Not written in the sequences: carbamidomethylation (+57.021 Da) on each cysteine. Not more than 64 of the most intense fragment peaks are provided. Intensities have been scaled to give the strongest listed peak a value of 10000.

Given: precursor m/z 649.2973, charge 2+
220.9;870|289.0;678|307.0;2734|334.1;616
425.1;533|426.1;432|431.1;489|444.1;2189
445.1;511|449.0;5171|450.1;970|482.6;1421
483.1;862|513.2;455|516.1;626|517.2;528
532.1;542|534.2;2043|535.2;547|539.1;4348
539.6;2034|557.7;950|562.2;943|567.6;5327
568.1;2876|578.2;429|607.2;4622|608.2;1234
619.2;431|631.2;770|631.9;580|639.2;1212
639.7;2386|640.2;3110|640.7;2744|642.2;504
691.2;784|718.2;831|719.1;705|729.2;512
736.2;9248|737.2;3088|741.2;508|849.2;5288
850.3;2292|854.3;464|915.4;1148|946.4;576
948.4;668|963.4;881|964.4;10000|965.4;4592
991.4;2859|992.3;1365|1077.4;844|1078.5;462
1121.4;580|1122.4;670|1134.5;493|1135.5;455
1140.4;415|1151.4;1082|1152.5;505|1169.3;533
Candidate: YGIDIEYHCK
Certainty: 0.99
Modifications: only the fixed ones
Formula: C58H84N14O18S
Share of listed intensity explained: 77%
Bonds covered: 9 of 9
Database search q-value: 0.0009
Order taken from the database: none
Marked peaks: 220.9 [b2] | 289.0 [y2-18] | 307.0 [y2] | 334.1 [b3] | 425.1 [y6^2] | 431.1 [b4-18] | 444.1 [y3] | 445.1 [y3 isotope] | 449.0 [b4] | 450.1 [b4 isotope] | 482.6 [y7^2] | 534.2 [a5] | 539.1 [y8^2] | 562.2 [b5] | 567.6 [y9^2] | 607.2 [y4] | 608.2 [y4 isotope] | 640.2 [precursor-18^2] | 691.2 [b6] | 718.2 [y5-18] | 736.2 [y5] | 737.2 [y5 isotope] | 849.2 [y6] | 850.3 [y6 isotope] | 854.3 [b7] | 946.4 [y7-18] | 963.4 [a8] | 964.4 [y7] | 965.4 [y7 isotope] | 991.4 [b8] | 992.3 [b8 isotope] | 1077.4 [y8] | 1078.5 [y8 isotope] | 1134.5 [y9] | 1151.4 [b9] | 1152.5 [b9 isotope]

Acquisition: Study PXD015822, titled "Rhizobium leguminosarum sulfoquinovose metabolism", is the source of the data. The sample is from Rhizobium cf. leguminosarum. Cleaved with trypsin. Which instrument and fragmentation? LTQ Orbitrap Elite and CID. The fragment scans are low resolution (about ±0.5 m/z).